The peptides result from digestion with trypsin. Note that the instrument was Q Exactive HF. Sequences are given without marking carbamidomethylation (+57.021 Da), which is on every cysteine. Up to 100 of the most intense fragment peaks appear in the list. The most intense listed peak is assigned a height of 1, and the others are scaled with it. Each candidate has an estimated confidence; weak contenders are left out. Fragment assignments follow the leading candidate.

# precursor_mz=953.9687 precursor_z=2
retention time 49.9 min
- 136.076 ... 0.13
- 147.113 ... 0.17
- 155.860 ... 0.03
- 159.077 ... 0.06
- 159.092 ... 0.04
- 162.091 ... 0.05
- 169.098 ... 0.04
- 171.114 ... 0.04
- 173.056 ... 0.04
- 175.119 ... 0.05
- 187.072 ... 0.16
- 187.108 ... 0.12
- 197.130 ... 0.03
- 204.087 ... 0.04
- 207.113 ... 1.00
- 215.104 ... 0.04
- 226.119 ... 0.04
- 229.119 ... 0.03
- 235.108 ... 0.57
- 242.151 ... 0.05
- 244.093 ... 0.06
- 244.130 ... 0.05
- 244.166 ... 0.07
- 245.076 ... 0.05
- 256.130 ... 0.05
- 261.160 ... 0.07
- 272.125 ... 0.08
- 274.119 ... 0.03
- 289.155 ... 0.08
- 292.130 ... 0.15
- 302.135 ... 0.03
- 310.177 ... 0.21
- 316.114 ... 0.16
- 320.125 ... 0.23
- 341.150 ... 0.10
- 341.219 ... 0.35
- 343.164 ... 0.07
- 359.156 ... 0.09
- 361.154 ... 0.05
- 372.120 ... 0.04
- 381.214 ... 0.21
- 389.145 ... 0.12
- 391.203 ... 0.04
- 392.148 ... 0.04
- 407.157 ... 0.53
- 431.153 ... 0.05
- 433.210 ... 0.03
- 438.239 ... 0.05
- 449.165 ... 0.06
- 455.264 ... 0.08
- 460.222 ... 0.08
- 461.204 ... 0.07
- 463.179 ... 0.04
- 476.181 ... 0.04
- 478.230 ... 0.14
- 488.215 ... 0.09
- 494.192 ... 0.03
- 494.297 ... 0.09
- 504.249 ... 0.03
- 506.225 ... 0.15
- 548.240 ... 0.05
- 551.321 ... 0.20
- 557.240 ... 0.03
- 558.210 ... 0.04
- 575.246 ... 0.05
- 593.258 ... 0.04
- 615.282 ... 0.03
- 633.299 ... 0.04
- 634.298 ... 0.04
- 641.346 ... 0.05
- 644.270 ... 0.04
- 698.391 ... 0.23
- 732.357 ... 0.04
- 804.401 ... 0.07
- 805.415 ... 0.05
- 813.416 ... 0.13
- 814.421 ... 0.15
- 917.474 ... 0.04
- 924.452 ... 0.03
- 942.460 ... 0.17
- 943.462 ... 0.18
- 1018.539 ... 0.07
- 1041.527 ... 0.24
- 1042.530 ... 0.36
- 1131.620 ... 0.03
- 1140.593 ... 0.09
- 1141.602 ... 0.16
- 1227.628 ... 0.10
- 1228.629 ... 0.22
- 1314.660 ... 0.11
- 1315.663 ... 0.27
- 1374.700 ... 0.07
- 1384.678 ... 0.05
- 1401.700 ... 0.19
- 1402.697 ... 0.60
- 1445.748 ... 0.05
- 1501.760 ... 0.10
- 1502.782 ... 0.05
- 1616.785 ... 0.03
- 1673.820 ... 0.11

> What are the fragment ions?
y1 147.113, y2 310.177, y3 381.214, y4 494.297, y5 551.321, y6 698.391, y7 813.416, y8 942.460, y9 1041.527, y10 1140.593, y11 1227.628, y12 1314.660, y13 1401.700, b2 235.108, b3 292.130, b4 407.157, b5 506.225, b6 593.258, y8-H2O 924.452, y13-NH3 1384.678, b3-H2O 274.119, b4-H2O 389.145, b5-H2O 488.215, b6-H2O 575.246, a2 207.113, a5 478.230, int. VS-H2O 169.098, int. GL 171.114, int. GD 173.056, int. VS 187.108, int. DV 215.104, int. VE 229.119, int. GLA 242.151, int. ED 245.076, int. GDV 272.125, int. DVS 302.135, int. FGD 320.125, int. GDVS 359.156, int. EDF 392.148, int. DFGL 433.210, int. EDFG 449.165, Y immonium 136.076, y8 M+1 943.462

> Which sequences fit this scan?
SFGDVSSSVVEDFGLAYK - 99%

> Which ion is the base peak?
Identity of m/z 207.113: a2 - the first 2 residues (SF), charge 1+, minus CO.

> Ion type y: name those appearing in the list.
y1, y2, y3, y4, y5, y6, y7, y8, y9, y10, y11, y12 and y13.

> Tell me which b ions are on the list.
b2, b3, b4, b5 and b6.

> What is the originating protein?
Vitellogenin A (VgA, A0A1L5LBJ0, Locusta migratoria), residues 271 to 288.